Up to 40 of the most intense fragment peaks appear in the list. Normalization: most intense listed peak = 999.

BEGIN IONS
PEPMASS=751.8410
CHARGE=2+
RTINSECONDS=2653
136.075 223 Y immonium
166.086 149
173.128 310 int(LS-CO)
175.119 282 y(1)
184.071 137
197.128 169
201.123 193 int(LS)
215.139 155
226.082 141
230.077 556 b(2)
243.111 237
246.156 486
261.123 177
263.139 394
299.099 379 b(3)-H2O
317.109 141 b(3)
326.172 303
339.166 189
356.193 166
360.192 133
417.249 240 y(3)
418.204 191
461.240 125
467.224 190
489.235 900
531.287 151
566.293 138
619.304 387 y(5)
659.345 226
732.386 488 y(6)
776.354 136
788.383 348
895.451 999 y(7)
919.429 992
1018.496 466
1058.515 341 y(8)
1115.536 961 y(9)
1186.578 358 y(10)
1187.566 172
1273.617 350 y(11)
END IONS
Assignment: NDSAGYYLSDLER
Confidence in the match: 99%
Monoisotopic mass: 1501.6685 Da
Intensity explained: 47%
Protein: Guanine nucleotide-binding protein G(t) subunit alpha-1 (GNAT1, P11488)
Location: 145-157
Observed mass: 1501.667 Da

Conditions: The biological source of the sample is Homo sapiens. The method of fragmentation was HCD.